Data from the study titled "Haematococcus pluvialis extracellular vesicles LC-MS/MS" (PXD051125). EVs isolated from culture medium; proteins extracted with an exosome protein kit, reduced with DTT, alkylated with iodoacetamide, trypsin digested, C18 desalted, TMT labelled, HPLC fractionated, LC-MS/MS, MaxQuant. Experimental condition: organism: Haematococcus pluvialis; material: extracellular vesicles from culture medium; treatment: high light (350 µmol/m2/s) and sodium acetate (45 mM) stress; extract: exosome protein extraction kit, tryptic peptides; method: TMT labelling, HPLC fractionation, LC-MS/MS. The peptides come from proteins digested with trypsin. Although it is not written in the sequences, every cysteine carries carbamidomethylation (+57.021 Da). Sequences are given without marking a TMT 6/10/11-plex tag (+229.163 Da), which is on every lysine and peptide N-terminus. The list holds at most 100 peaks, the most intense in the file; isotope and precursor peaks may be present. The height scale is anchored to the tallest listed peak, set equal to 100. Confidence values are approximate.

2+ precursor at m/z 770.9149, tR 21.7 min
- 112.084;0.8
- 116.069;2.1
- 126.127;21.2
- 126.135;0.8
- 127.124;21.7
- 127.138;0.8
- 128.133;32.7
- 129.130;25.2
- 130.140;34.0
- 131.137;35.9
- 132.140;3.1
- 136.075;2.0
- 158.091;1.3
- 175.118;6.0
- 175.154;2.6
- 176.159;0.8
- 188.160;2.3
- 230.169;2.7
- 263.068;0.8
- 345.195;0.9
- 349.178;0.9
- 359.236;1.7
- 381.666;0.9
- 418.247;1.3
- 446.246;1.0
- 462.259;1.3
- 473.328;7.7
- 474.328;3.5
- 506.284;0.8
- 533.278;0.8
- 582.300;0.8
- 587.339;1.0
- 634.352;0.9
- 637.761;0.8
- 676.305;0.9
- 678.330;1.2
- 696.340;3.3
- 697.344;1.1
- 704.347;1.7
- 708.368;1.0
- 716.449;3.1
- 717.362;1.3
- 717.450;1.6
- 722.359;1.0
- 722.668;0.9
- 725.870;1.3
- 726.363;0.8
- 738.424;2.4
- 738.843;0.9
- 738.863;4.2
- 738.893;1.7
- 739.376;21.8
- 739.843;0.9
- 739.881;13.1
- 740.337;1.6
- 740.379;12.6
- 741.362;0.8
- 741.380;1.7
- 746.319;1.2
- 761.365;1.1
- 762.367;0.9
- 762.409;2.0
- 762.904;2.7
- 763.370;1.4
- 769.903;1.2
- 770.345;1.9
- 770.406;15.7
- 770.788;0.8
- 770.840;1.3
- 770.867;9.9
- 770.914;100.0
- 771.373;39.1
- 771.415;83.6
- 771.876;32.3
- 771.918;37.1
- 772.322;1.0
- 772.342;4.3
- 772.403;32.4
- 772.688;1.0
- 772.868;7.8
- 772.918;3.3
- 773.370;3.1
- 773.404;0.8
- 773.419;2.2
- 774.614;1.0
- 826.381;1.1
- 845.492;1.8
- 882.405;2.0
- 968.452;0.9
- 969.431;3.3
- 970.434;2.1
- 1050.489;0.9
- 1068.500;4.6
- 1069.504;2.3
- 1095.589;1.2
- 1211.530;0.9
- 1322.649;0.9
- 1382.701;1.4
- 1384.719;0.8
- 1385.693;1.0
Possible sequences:
1. DTSYEGSVPK	very strong
Modified residues: only the fixed ones; Molecular formula: C62[13C]8H111N13[15N]2O23; Error: -2.2 ppm; Bond coverage: 8 of 9; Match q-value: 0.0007
Ion assignments:
770.914: precursor^2+
771.415: precursor^2+ M+1
771.918: precursor^2+ M+2
131.137: tag reporter
130.140: tag reporter
128.133: tag reporter
129.130: tag reporter
127.124: tag reporter
126.127: tag reporter
473.328: y2
1068.500: b8
474.328: y2 M+1
969.431: b7
696.340: b4
716.449: y5
132.140: tag reporter M+1
230.169: whole tag
762.904: precursor-NH3^2+ M+1
1069.504: b8 M+1
970.434: b7 M+1
882.405: b6
136.075: immonium Y
762.409: precursor-NH3^2+
845.492: y6
717.450: y5 M+1
418.247: a2
1095.589: y8
678.330: b4-H2O
697.344: b4 M+1
446.246: b2
345.195: b1
1050.489: b8-H2O
533.278: b3
127.138: tag reporter
126.135: tag reporter